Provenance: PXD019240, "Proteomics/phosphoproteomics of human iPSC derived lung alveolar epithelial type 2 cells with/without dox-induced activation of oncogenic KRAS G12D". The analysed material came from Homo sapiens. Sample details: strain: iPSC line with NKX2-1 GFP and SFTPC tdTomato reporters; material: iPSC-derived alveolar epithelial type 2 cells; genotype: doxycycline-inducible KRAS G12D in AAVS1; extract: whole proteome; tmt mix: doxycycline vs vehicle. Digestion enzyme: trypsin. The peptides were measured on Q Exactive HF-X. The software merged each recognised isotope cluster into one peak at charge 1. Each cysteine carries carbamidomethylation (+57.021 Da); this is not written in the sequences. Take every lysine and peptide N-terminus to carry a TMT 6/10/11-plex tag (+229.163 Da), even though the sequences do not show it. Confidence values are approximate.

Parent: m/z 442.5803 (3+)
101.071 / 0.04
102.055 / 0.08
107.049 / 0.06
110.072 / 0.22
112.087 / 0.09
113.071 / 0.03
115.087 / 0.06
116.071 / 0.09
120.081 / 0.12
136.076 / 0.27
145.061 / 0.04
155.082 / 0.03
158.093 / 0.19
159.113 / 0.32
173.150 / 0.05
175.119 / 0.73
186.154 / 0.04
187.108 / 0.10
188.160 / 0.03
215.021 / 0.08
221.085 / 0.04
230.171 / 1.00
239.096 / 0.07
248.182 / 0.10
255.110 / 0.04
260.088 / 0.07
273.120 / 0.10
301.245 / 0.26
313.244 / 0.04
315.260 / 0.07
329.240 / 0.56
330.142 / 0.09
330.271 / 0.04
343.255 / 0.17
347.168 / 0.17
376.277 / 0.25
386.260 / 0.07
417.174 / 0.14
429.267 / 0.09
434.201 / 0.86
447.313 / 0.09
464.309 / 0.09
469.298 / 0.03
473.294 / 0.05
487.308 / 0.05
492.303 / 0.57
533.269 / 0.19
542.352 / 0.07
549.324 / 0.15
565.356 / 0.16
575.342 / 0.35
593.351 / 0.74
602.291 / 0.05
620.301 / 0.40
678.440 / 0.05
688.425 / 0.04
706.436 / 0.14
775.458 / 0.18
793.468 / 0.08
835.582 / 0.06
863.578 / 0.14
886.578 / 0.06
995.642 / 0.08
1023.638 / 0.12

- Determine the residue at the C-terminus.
  R, that is, arginine.

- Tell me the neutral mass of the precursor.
  1324.719 Da, the result of (m/z minus 1.00728) times 3.

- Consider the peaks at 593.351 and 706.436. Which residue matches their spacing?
  The gap amounts to 113.085; the matching residue is leucine or isoleucine (L/I) at residue mass 113.084.

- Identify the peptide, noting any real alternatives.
  VYTLSVSGDR
How sure: 99%

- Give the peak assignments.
    112.09 immonium R-NH3
  136.08 immonium Y
  145.06 internal SG
  158.09 y1-NH3
  159.11 internal SV-CO
  175.12 y1
  187.11 internal SV
  230.17 whole tag
  260.09 internal SGD
  273.12 y2-NH3
  301.25 a1
  329.24 b1
  330.14 y3-NH3
  347.17 y3
  417.17 y4-NH3
  434.20 y4
  464.31 a2
  492.30 b2
  533.27 y5
  565.36 a3
  575.34 b3-H2O
  593.35 b3
  602.29 y6-H2O
  620.30 y6
  678.44 a4
  688.43 b4-H2O
  706.44 b4
  775.46 b5-H2O
  793.47 b5

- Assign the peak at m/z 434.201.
  The identity of the m/z 434.201 peak is y4: the last 4 residues (SGDR), charge 1+.

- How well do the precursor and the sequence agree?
  The calculated m/z is 442.5803, so the error is +0.1 ppm.

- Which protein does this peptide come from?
  Mitotic checkpoint protein BUB3 (BUB3, O43684), residues 140 to 149.